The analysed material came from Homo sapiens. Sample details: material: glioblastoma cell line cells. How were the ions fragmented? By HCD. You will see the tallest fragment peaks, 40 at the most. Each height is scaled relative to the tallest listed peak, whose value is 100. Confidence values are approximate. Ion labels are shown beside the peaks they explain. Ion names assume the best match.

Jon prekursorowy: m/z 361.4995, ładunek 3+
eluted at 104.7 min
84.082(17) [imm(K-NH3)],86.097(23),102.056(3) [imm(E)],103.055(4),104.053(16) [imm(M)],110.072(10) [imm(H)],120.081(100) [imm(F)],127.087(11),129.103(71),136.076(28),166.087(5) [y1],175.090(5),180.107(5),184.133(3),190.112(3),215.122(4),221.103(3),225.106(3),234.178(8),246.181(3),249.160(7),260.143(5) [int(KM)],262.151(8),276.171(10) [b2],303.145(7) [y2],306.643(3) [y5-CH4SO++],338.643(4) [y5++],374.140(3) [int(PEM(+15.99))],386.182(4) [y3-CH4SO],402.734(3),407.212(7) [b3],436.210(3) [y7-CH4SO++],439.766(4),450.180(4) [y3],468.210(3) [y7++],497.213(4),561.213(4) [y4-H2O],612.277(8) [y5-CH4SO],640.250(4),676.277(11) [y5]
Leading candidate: FKMPEM(+15.99)HF (confidence 0.99)
Mods: oxidation on M6; Elemental formula: C50H71N11O12S2; Bonds covered: 6 of 7; Protein: Neuroblast differentiation-associated protein AHNAK (AHNAK, Q09666); Protein's organism: Homo sapiens; Stretches of unproven order: P4-E5